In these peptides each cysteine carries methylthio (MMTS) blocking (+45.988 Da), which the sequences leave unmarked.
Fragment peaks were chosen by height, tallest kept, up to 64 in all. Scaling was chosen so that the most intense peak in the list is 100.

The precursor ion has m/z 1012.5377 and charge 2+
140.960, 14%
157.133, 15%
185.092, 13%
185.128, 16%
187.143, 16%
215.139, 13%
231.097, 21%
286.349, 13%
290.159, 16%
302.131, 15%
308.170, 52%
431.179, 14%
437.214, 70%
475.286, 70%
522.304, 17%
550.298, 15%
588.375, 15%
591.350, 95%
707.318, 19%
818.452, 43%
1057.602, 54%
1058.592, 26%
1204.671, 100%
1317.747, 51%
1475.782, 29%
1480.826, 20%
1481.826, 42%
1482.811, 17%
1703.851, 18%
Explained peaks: 475.286 (y4+), 588.375 (y5+), 1057.602 (y9+), 1204.671 (y10+), 1317.747 (y11+), 1480.826 (y12+), 185.128 (b2+), 707.318 (b6+), 157.133 (a2+), 431.179 (int. AETE)
Best hit: LAETEYLFNQNLLSLQK
Chance of being right: 90%
Runners-up: none found
Formula: C92H146N22O29 | Error: -0.9 ppm | Bond coverage: 7 of 16 | Protein: Exocyst complex component SEC3 (SEC3, P33332) | Residues: 653-669 | Taxon: Saccharomyces cerevisiae | Neutral mass: 2023.061 Da | Residues whose order the peaks leave open: L1-A2, E3-E5, N9-L12, S14-K17

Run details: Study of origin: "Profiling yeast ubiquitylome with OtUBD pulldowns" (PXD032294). The sample comes from Saccharomyces cerevisiae. Sample conditions: material: whole cell lysate, affinity pulldown eluate; medium: YPD; time: mid-exponential phase. enzyme=trypsin. Data acquired on Q Exactive.